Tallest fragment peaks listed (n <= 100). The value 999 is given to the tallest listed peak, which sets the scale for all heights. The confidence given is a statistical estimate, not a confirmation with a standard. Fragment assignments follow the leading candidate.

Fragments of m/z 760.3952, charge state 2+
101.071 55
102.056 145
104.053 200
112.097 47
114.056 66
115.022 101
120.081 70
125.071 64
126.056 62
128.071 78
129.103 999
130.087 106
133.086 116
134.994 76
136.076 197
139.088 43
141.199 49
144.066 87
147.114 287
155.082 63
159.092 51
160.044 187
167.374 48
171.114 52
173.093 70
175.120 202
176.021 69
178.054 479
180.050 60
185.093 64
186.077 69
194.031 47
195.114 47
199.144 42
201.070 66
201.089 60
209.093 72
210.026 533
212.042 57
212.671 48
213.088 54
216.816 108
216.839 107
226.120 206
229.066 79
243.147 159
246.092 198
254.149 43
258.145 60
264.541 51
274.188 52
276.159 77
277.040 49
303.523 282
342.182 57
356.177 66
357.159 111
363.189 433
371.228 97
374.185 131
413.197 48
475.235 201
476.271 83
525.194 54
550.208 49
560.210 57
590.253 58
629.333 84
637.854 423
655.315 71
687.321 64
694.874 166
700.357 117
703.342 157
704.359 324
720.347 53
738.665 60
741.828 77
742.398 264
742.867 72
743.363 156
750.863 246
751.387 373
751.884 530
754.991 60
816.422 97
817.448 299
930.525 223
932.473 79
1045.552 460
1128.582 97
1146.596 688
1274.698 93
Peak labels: 147.114 y1+ +K; 276.159 y2+ +E; 363.189 y3+ +S; 476.271 y4+ +I; 704.359 y6+ +NN; 817.448 y7+ +I; 930.525 y8+ +L; 1045.552 y9+ +D; 1146.596 y10+ +T; 1274.698 y11+ +K; 637.854 y11++; 694.874 y12++ +N; 246.092 b2+ +MN; 374.185 b3+ +K; 475.235 b4+ +T; 590.253 b5+ +D; 703.342 b6+ +L; 816.422 b7+ +I; 129.103 y1-H2O+; 130.087 y1-NH3+; 258.145 y2-H2O+; 687.321 y6-NH3+; 1128.582 y10-H2O+; 629.333 y11-NH3++; 229.066 b2-NH3+; 356.177 b3-H2O+; 357.159 b3-NH3+; 751.387 precursor-H2O++; 751.884 precursor-NH3++; 243.147 int. NK; 102.056 imm E; 104.053 imm M
Peptide: MNKTDLINNISEK 0.99
Mods: none
Intensity explained: 55%
Bonds covered: 11 of 12
Observed mass: 1518.776 Da

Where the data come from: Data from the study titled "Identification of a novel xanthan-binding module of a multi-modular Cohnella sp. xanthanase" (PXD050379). Sample source (organism): Cohnella sp. Recorded for this sample: strain: 56 VKM B-36720; genome: JAZDQE000000000; material: culture supernatant (secretome); extract: in-gel tryptic digest. The digestion used trypsin. The fragmentation method was HCD, and the measurements were made on Q Exactive HF.